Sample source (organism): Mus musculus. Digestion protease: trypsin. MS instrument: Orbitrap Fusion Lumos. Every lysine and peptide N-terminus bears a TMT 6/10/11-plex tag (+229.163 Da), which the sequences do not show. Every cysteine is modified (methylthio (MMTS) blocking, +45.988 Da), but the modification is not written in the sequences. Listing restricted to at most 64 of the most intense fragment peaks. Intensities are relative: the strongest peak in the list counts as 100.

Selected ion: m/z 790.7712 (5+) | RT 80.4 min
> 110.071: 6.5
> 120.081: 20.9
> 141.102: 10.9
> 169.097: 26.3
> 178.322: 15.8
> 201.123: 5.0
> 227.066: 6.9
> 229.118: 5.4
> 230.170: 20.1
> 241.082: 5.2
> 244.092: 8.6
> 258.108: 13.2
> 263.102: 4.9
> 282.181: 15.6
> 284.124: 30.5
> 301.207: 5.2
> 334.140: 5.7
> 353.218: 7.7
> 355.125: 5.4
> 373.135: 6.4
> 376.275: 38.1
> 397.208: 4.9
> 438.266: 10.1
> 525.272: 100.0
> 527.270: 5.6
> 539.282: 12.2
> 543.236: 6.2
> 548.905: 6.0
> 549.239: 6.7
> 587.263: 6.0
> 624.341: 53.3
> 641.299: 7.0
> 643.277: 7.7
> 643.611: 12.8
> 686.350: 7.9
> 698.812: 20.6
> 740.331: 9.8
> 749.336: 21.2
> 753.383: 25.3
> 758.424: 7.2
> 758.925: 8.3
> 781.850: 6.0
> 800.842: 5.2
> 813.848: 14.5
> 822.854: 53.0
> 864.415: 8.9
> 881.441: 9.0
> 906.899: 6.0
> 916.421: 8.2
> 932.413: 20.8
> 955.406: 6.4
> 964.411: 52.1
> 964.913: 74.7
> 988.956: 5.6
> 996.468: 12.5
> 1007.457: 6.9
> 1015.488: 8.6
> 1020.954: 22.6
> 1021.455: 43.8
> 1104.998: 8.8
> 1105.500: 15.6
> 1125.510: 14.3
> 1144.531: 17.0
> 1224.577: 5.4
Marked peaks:
- Imm-H, 110.071
- Imm-F, 120.081
- PA-CO internal, 141.102
- PA internal, 169.097
- LS internal, 201.123
- EV internal, 229.118
- intact tag, 230.170
- DQ internal, 244.092
- QE internal, 258.108
- DF internal, 263.102
- LPA internal, 282.181
- PAD internal, 284.124
- b1, 301.207
- ADF internal, 334.140
- PAIA internal, 353.218
- EDQ-H2O internal, 355.125
- EDQ internal, 373.135
- y1, 376.275
- PADL internal, 397.208
- b2, 438.266
- y2, 525.272
- PAIAAD internal, 539.282
- b12 3+, 548.905
- b12 3+ isotope, 549.239
- b3, 587.263
- y3, 624.341
- b9 2+, 641.299
- b15 3+, 643.277
- b15 3+ isotope, 643.611
- b10 2+, 698.812
- b11-H2O 2+, 740.331
- b11 2+, 749.336
- y4, 753.383
- b12-H2O 2+, 813.848
- b12 2+, 822.854
- y5-NH3, 864.415
- y5, 881.441
- b14 2+, 906.899
- b6, 916.421
- b15-H2O 2+, 955.406
- b15 2+, 964.411
- b15 2+ isotope, 964.913
- y6, 996.468
- b7, 1015.488
- b16 2+, 1020.954
- b16 2+ isotope, 1021.455
- b18 2+, 1104.998
- b18 2+ isotope, 1105.500
- y7, 1125.510
- b8, 1144.531
- y8, 1224.577
Candidates:
* AHCLSEVEHDTM[Oxidation]PADLPAIAADFVEDQEVCK (high)
Elemental formula: C162[13C]8H267N39[15N]2O56S5; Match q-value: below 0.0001; From protein: Albumin (Alb, P07724); Protein positions: 311-341; Organism: Mus musculus